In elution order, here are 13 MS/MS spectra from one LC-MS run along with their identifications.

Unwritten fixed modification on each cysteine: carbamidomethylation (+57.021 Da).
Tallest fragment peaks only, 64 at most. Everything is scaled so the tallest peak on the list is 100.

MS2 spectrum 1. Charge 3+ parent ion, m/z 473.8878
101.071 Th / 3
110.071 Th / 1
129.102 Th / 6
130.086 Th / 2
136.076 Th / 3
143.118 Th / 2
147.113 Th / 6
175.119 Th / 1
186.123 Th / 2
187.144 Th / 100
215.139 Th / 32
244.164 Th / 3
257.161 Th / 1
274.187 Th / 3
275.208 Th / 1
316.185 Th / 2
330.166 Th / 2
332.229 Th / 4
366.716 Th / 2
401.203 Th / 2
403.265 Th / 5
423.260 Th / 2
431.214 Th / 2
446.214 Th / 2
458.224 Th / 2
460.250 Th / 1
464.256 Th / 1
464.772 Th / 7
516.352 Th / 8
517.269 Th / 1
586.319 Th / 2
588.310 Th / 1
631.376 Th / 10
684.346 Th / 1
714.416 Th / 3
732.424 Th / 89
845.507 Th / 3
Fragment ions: 175.119: y(1) | 460.250: y(4) | 517.269: y(5) | 588.310: y(6) | 110.071: imm(H) | 136.076: imm(Y)
Candidates, best first:
* SSEHDIYAGPSTR, high
PTMs: none | Monoisotopic mass: 1418.6426 Da
Another precursor seems to contribute: TLTDLAGKK/2 at m/z 473.78, with 147.113: y(1) | 215.139: b(2) | 275.208: y(2) | 316.185: b(3) | 332.229: y(3) | 403.265: y(4) | 431.214: b(4) | 516.352: y(5) | 631.376: y(6) | 732.424: y(7) | 845.507: y(8)

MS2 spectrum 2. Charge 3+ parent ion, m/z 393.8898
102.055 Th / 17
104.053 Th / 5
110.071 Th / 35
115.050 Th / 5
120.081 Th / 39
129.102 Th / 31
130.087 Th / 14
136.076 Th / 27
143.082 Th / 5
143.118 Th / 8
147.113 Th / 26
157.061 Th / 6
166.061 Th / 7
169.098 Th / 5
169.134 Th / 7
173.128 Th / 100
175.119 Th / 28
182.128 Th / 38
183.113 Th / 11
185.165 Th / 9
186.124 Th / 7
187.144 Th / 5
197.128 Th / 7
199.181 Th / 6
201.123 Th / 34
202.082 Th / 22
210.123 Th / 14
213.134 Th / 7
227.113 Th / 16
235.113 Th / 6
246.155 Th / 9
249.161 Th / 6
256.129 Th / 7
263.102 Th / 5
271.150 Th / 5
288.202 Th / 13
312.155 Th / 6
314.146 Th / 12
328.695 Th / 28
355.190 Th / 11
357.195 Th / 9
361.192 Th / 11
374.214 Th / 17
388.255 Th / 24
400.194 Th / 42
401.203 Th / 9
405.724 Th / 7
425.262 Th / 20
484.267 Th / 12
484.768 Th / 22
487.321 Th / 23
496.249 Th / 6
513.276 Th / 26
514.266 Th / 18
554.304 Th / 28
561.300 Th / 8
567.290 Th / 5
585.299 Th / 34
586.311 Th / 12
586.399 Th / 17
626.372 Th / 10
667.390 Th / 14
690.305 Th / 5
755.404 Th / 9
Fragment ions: 175.119: y(1) | 288.202: y(2) | 425.262: y(3) | 213.134: y(3)(2+) | 554.304: y(4) | 667.390: y(5) | 271.150: b(2) | 400.194: b(3) | 513.276: b(4) | 755.404: b(6) | 496.249: b(4)-NH3 | 102.055: imm(E) | 110.071: imm(H)
Candidates, best first:
* RNEILEHIR, very high
PTMs: none | Monoisotopic mass: 1178.6520 Da

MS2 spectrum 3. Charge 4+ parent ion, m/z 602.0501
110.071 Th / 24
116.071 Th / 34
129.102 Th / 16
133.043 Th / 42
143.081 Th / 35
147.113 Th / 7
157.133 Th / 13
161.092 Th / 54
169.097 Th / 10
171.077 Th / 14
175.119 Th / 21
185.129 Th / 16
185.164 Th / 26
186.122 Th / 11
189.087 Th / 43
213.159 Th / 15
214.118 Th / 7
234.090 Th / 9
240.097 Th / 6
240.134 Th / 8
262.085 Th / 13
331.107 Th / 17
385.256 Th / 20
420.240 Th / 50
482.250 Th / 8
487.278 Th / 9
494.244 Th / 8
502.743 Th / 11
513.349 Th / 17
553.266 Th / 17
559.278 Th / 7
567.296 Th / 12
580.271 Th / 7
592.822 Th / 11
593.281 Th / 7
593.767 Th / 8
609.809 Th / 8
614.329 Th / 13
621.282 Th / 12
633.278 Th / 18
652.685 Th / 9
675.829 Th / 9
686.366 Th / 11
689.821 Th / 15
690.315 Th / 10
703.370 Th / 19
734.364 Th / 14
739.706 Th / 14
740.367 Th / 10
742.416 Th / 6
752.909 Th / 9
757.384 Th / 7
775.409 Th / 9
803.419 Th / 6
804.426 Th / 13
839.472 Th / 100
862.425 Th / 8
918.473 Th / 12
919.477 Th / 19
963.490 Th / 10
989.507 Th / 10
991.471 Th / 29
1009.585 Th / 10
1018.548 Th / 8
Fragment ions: 175.119: y(1) | 385.256: y(3) | 513.349: y(4) | 742.416: y(6) | 839.472: y(7) | 420.240: y(7)(2+) | 1009.585: y(9) | 703.370: y(12)(2+) | 752.909: y(13)(2+) | 652.685: y(17)(3+) | 686.366: y(18)(3+) | 739.706: y(19)(3+) | 189.087: b(2) | 593.281: b(16)(3+) | 171.077: b(2)-H2O | 331.107: b(3)-H2O | 621.282: b(11)-H2O(2+) | 161.092: a(2) | 234.090: TC-CO internal | 262.085: TC internal | 110.071: imm(H) | 133.043: imm(C(cam))
Candidates, best first:
* STCTSINHVVCHGIPNDKPLR, very high
PTMs: only the fixed ones | Monoisotopic mass: 2404.1740 Da

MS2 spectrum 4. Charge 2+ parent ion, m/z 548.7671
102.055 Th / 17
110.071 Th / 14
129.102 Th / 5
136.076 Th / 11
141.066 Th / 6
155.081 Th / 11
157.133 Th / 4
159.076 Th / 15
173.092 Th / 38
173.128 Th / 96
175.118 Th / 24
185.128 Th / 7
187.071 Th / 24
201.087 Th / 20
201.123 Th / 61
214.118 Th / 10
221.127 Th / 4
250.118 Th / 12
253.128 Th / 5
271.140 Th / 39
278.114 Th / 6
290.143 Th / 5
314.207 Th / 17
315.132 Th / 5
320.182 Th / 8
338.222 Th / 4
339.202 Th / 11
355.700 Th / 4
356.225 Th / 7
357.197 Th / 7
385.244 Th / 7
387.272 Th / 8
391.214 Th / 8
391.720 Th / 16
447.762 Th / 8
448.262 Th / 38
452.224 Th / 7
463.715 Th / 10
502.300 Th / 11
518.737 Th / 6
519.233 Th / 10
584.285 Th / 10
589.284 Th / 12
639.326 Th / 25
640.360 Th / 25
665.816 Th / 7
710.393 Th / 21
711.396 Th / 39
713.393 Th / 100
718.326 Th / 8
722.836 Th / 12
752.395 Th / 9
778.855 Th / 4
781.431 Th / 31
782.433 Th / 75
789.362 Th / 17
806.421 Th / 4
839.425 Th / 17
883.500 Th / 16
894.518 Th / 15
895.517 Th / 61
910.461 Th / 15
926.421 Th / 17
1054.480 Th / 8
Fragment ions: 175.118: y(1) | 752.395: y(6) | 839.425: y(7) | 910.461: y(8) | 187.071: b(2) | 159.076: a(2) | 102.055: imm(E) | 136.076: imm(Y)
Candidates, best first:
* GEASLSDVYR, high
PTMs: none | Monoisotopic mass: 1095.5197 Da
Another precursor seems to contribute: SIIAAHDVLR/2 at m/z 547.82, with 201.123: b(2) | 314.207: b(3) | 385.244: b(4) | 387.272: y(3) | 502.300: y(4) | 710.393: y(6) | 781.431: y(7) | 894.518: y(8)

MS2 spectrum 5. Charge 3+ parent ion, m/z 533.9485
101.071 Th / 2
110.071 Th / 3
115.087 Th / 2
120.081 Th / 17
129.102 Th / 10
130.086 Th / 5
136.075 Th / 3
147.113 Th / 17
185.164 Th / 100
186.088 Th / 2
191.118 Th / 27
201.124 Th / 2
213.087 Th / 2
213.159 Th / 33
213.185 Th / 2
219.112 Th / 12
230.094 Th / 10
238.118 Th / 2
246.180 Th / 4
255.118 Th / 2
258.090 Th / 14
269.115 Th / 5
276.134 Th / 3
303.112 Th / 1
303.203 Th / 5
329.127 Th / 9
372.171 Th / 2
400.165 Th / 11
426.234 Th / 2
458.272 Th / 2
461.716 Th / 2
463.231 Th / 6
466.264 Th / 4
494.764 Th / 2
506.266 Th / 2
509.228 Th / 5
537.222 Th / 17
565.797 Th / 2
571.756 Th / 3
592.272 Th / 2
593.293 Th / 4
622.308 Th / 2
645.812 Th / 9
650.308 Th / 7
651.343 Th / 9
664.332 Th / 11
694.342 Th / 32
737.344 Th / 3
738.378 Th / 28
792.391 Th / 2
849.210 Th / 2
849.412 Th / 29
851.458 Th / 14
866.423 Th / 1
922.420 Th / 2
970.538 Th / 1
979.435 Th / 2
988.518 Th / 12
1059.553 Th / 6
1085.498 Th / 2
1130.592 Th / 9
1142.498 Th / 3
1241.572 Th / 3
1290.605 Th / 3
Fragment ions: 147.113: y(1) | 246.180: y(2) | 303.203: y(3) | 466.264: y(4) | 651.343: y(6) | 738.378: y(7) | 851.458: y(8) | 426.234: y(8)(2+) | 988.518: y(9) | 494.764: y(9)(2+) | 1059.553: y(10) | 1130.592: y(11) | 565.797: y(11)(2+) | 645.812: y(12)(2+) | 694.342: y(13)(2+) | 463.231: y(13)(3+) | 213.159: b(2) | 129.102: y(1)-H2O | 130.086: y(1)-NH3 | 185.164: a(2) | 186.088: GQ internal | 201.124: LS internal | 230.094: PC-CO internal | 258.090: PC internal | 303.112: CAA internal | 329.127: PCA internal | 400.165: PCAA internal | 537.222: PCAAH internal | 650.308: PCAAHL internal | 101.071: imm(Q) | 110.071: imm(H) | 136.075: imm(Y)
Candidates, best first:
* VLPCAAHLSGQYGVK, very high
PTMs: only the fixed ones | Monoisotopic mass: 1598.8239 Da
Another precursor seems to contribute: AFGQASDMIK/2 at m/z 534.26, with 219.112: b(2) | 276.134: b(3) | 506.266: y(4) | 593.293: y(5) | 664.332: y(6) | 792.391: y(7) | 849.412: y(8)

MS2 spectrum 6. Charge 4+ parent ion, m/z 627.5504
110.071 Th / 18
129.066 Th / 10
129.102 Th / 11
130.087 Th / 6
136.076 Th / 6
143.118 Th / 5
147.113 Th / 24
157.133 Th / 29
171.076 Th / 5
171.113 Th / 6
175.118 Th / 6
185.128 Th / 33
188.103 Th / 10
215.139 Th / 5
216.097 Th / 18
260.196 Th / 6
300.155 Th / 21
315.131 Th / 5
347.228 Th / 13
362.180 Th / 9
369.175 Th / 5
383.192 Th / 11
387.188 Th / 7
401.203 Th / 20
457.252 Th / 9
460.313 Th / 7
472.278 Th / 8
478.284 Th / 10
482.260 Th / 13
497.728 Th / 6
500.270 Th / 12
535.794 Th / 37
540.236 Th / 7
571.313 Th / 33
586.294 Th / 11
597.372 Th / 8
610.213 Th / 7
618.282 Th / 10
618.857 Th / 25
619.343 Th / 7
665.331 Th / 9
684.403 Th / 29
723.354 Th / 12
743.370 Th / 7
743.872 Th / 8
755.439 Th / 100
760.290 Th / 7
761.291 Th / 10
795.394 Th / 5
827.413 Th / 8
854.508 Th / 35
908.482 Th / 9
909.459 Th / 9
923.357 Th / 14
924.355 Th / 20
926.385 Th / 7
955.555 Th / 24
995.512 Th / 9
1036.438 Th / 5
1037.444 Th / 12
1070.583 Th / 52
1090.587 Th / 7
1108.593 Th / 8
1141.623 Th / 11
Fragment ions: 175.118: y(1) | 457.252: y(4) | 586.294: y(5) | 723.354: y(6) | 362.180: y(6)(2+) | 909.459: y(8) | 665.331: y(12)(2+) | 743.370: y(14)(2+) | 129.066: b(2) | 315.131: b(4) | 540.236: b(12)(2+) | 618.282: b(14)(2+) | 110.071: imm(H) | 136.076: imm(Y) | 743.872: y(14)(2+) 13C
Candidates, best first:
* AGADFAHGTGHGVGSYLSVHEGPQR, high
PTMs: none | Monoisotopic mass: 2506.1738 Da
Another precursor seems to contribute: LADTVASHLSIK/2 at m/z 627.86, with 147.113: y(1) | 185.128: b(2) | 260.196: y(2) | 300.155: b(3) | 347.228: y(3) | 401.203: b(4) | 460.313: y(4) | 500.270: b(5) | 571.313: b(6) | 597.372: y(5) | 684.403: y(6) | 755.439: y(7) | 795.394: b(8) | 854.508: y(8) | 908.482: b(9) | 955.555: y(9) | 995.512: b(10) | 1070.583: y(10) | 1108.593: b(11) | 1141.623: y(11)

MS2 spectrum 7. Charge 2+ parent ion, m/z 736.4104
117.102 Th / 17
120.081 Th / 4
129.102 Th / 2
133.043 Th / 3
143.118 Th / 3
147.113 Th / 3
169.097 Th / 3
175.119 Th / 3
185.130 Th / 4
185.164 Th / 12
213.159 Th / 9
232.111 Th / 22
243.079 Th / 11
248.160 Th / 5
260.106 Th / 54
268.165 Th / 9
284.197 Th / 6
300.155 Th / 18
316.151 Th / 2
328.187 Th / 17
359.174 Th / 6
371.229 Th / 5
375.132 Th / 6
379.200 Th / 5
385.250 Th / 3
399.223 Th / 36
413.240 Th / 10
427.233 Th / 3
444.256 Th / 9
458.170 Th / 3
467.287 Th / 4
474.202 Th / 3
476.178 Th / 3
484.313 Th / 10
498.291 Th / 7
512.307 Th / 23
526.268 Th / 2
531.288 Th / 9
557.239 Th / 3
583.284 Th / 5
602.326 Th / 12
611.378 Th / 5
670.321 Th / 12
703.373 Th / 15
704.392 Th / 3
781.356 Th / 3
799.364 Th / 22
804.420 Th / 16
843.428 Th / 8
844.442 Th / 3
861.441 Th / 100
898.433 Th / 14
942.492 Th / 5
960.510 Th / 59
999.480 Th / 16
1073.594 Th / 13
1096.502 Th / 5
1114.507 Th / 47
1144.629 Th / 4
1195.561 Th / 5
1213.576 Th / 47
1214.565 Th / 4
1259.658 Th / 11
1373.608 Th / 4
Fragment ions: 175.119: y(1) | 444.256: y(4) | 531.288: y(5) | 602.326: y(6) | 703.373: y(7) | 804.420: y(8) | 861.441: y(9) | 960.510: y(10) | 1073.594: y(11) | 1144.629: y(12) | 1259.658: y(13) | 213.159: b(2) | 328.187: b(3) | 399.223: b(4) | 512.307: b(5) | 611.378: b(6) | 427.233: y(4)-NH3 | 843.428: y(9)-H2O | 942.492: y(10)-H2O | 185.164: a(2) | 371.229: a(4) | 484.313: a(5) | 169.097: PA internal | 185.130: AL internal | 284.197: ALV internal | 300.155: LDA internal | 413.240: LDAL internal
Candidates, best first:
* VLDALVGTTASPATR, very high
PTMs: none | Monoisotopic mass: 1470.8042 Da
Another precursor seems to contribute: VCVDTVESGFMTK/2 at m/z 736.84, with 147.113: y(1) | 248.160: y(2) | 260.106: b(2) | 359.174: b(3) | 379.200: y(3) | 474.202: b(4) | 526.268: y(4) | 670.321: y(6) | 799.364: y(7) | 898.433: y(8) | 999.480: y(9) | 1114.507: y(10) | 1213.576: y(11) | 1373.608: y(12)

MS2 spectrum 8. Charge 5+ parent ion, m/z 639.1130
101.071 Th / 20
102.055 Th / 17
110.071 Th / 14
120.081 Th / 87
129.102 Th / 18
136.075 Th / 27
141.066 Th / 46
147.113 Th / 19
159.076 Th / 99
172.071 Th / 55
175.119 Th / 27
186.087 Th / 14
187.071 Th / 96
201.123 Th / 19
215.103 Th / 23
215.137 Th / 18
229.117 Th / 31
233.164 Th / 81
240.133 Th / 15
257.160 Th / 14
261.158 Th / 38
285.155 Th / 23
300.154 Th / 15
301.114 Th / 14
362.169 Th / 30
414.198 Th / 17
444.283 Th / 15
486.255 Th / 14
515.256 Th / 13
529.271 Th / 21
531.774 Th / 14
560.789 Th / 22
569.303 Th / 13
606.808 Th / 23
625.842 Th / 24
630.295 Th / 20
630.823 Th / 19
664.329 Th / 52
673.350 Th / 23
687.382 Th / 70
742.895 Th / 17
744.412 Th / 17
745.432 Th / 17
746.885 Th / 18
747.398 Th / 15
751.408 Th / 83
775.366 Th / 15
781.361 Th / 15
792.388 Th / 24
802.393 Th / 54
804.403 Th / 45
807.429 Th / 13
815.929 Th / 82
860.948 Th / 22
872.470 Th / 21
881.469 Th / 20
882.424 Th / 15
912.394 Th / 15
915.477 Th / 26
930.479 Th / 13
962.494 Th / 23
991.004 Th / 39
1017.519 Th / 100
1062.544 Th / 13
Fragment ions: 175.119: y(1) | 687.382: y(5) | 744.412: y(6) | 881.469: y(7) | 569.303: y(9)(2+) | 625.842: y(10)(2+) | 746.885: y(12)(2+) | 804.403: y(13)(2+) | 860.948: y(14)(2+) | 991.004: y(16)(2+) | 187.071: b(2) | 300.154: b(3) | 257.160: y(2)-NH3 | 560.789: y(9)-NH3(2+) | 159.076: a(2) | 301.114: DAN internal | 414.198: IDAN internal | 101.071: imm(Q) | 102.055: imm(E) | 110.071: imm(H) | 120.081: imm(F) | 136.075: imm(Y)
Candidates, best first:
* GEIDANAFQHQPYLDNQIQQHGYHIVR, high
PTMs: none | Monoisotopic mass: 3190.5333 Da
Another precursor seems to contribute: VDFLENDPVTK/2 at m/z 638.82, with 147.113: y(1) | 215.103: b(2) | 362.169: b(3) | 444.283: y(4) | 673.350: y(6) | 802.393: y(7) | 915.477: y(8) | 1062.544: y(9)

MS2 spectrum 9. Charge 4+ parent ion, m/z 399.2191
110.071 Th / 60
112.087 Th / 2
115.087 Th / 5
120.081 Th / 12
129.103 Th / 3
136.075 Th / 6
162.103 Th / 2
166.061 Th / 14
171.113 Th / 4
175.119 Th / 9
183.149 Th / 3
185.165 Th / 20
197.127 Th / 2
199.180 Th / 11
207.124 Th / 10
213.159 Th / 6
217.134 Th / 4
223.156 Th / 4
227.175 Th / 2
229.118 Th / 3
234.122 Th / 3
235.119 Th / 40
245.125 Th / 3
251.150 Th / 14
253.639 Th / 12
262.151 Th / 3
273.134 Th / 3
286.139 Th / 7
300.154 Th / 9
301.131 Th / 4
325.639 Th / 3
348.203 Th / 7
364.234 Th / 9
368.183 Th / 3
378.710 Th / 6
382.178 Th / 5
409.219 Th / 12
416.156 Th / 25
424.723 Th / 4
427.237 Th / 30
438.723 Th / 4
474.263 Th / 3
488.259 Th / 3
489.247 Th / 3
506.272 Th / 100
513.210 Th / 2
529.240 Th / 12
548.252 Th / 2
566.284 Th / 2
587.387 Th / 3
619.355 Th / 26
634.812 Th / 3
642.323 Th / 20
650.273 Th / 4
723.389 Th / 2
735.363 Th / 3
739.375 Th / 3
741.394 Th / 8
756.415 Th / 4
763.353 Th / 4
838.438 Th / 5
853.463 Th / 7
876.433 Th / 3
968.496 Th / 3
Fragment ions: 175.119: y(1) | 262.151: y(2) | 409.219: y(3) | 506.272: y(4) | 253.639: y(4)(2+) | 619.355: y(5) | 756.415: y(6) | 378.710: y(6)(2+) | 853.463: y(7) | 427.237: y(7)(2+) | 968.496: y(8) | 566.284: y(9)(2+) | 634.812: y(10)(2+) | 213.159: b(2) | 741.394: b(6) | 838.438: b(7) | 488.259: b(8)(2+) | 245.125: y(2)-NH3 | 489.247: y(4)-NH3 | 185.165: a(2) | 199.180: LI-CO internal | 207.124: PH-CO internal | 223.156: IH-CO internal | 227.175: LI internal | 235.119: PH internal | 251.150: IH internal | 273.134: HY-CO internal | 301.131: HY internal | 348.203: PHL internal | 364.234: LIH internal | 416.156: HYD internal | 513.210: HYDP internal | 529.240: IHYD internal | 110.071: imm(H) | 112.087: imm(R-NH3) | 120.081: imm(F) | 136.075: imm(Y)
Candidates, best first:
* VLIHYDPHLPFSR, very high
PTMs: none | Monoisotopic mass: 1592.8463 Da

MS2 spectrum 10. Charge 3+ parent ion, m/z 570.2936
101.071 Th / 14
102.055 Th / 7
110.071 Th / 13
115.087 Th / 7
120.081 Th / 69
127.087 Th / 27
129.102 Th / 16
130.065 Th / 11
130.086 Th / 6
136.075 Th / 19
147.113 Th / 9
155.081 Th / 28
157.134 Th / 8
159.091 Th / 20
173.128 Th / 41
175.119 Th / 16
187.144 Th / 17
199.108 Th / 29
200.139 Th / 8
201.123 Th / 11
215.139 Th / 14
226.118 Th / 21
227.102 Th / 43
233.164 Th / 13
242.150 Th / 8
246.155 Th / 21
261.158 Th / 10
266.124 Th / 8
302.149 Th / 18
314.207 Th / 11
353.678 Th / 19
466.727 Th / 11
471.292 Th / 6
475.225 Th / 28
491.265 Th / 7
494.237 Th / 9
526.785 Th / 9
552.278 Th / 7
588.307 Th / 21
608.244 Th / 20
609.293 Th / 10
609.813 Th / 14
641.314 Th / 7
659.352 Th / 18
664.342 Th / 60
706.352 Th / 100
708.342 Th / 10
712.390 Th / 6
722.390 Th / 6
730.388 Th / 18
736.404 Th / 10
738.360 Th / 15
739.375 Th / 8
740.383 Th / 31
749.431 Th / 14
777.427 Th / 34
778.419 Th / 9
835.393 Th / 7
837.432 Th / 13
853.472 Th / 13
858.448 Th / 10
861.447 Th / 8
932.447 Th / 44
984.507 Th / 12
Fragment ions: 175.119: y(1) | 226.118: y(3)(2+) | 609.293: y(5) | 706.352: y(6) | 353.678: y(6)(2+) | 835.393: y(7) | 932.447: y(8) | 466.727: y(8)(2+) | 266.124: b(2) | 494.237: b(4) | 664.342: b(6) | 777.427: b(7) | 749.431: a(7) | 101.071: imm(Q) | 102.055: imm(E) | 110.071: imm(H) | 120.081: imm(F)
Candidates, best first:
* HQLDLGIPEPSAFER, very high
PTMs: none | Monoisotopic mass: 1707.8580 Da
Another precursor seems to contribute: NRWPSVLQAALGGDAR/3 at m/z 570.97, with 246.155: y(2) | 475.225: y(5) | 588.307: y(6) | 641.314: b(5) | 730.388: y(8) | 740.383: b(6) | 853.472: b(7) | 858.448: y(9)

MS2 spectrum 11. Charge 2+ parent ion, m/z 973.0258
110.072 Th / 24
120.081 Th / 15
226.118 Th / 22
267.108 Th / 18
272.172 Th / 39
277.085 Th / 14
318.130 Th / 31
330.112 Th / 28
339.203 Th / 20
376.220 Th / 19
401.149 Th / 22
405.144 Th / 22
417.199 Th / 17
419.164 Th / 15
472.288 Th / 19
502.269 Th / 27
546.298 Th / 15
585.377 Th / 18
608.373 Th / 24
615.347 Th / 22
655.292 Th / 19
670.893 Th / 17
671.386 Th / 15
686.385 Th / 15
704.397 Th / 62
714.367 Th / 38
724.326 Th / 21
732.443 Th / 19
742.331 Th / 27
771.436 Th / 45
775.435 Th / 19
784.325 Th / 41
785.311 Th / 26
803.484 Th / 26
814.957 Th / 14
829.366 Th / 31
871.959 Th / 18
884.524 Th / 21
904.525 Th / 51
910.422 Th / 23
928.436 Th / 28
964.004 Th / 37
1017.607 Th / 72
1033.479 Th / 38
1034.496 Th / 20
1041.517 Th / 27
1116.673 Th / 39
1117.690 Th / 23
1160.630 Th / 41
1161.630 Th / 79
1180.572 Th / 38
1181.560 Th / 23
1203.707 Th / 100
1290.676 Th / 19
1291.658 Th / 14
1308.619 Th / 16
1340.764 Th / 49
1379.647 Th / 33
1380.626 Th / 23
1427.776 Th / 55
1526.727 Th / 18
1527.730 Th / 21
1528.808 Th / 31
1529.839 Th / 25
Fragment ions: 272.172: y(2) | 472.288: y(4) | 585.377: y(5) | 732.443: y(6) | 803.484: y(7) | 904.525: y(8) | 1017.607: y(9) | 1116.673: y(10) | 1203.707: y(11) | 1340.764: y(12) | 670.893: y(12)(2+) | 1427.776: y(13) | 318.130: b(3) | 417.199: b(4) | 742.331: b(7) | 829.366: b(8) | 928.436: b(9) | 1041.517: b(10) | 724.326: b(7)-H2O | 910.422: b(9)-H2O | 964.004: prec-H2O(2+) | 110.072: imm(H) | 120.081: imm(F)
Candidates, best first:
* TTDVTSHSVLTAFLTVPR, very high
PTMs: none | Monoisotopic mass: 1944.0316 Da

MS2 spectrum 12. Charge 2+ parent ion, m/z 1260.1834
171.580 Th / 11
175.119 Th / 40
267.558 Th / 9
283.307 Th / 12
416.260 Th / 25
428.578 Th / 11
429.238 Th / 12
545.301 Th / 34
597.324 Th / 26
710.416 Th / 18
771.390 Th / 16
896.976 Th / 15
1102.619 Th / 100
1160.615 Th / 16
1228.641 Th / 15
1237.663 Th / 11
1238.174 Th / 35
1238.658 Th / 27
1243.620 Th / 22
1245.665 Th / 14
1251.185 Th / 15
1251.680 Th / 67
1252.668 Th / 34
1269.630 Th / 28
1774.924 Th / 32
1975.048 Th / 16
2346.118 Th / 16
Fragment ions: 175.119: y(1) | 416.260: y(3) | 545.301: y(4) | 771.390: y(6) | 1269.630: y(10) | 1102.619: y(19)(2+) | 429.238: b(4) | 1975.048: b(18) | 1774.924: y(15)-NH3 | 710.416: b(7)-H2O | 1251.185: prec-H2O(2+) | 1251.680: prec-NH3(2+)
Candidates, best first:
* LSDILSVPVAVRPNWTPEEIQR, high
PTMs: none | Monoisotopic mass: 2518.3544 Da

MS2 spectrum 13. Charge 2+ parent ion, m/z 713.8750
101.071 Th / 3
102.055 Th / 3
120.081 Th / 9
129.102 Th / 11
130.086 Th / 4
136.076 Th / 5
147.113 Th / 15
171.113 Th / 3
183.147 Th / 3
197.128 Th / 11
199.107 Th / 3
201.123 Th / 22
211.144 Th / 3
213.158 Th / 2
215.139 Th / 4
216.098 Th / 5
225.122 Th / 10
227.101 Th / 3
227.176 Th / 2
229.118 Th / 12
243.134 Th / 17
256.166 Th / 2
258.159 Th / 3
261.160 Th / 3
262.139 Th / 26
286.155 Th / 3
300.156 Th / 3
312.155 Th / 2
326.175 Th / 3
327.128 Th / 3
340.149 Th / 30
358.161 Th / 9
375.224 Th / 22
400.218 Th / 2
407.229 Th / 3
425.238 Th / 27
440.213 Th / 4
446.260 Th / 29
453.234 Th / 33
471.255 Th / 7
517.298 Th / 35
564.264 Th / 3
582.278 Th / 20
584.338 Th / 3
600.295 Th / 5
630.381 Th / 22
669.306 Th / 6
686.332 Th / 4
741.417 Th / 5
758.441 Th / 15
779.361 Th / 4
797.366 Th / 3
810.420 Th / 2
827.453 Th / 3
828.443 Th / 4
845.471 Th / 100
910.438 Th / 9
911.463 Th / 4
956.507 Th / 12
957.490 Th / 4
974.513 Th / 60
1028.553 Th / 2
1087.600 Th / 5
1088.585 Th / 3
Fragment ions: 147.113: y(1) | 262.139: y(2) | 375.224: y(3) | 446.260: y(4) | 517.298: y(5) | 630.381: y(6) | 758.441: y(7) | 845.471: y(8) | 974.513: y(9) | 1087.600: y(10) | 225.122: b(2) | 340.149: b(3) | 453.234: b(4) | 582.278: b(5) | 669.306: b(6) | 797.366: b(7) | 129.102: y(1)-H2O | 130.086: y(1)-NH3 | 741.417: y(7)-NH3 | 827.453: y(8)-H2O | 828.443: y(8)-NH3 | 956.507: y(9)-H2O | 957.490: y(9)-NH3 | 564.264: b(5)-H2O | 779.361: b(7)-H2O | 197.128: a(2) | 312.155: a(3) | 425.238: a(4) | 201.123: ID-CO internal | 215.139: LE-CO internal | 216.098: SQ internal | 229.118: ID internal | 243.134: LE internal | 256.166: IAA internal | 300.156: ALD internal | 358.161: DLE internal | 400.218: SQIA internal | 101.071: imm(Q) | 102.055: imm(E)
Candidates, best first:
* [Gln->pyro-Glu]-QIDLESQIAALDK, very high
PTMs: cyclisation to pyroglutamate on the N-terminus | Monoisotopic mass: 1425.7351 Da

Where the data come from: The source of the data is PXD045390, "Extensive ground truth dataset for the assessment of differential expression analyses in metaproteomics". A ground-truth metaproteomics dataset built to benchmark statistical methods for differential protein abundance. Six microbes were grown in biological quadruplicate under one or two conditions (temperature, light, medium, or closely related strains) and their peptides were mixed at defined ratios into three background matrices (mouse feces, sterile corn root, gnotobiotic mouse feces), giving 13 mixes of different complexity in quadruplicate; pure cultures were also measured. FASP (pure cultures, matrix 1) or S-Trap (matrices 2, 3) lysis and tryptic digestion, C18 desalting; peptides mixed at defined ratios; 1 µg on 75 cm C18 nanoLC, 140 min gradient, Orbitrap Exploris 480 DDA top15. The proteins underwent trypsin digestion. The spectra come from Orbitrap Exploris 480, and fragmentation was by HCD.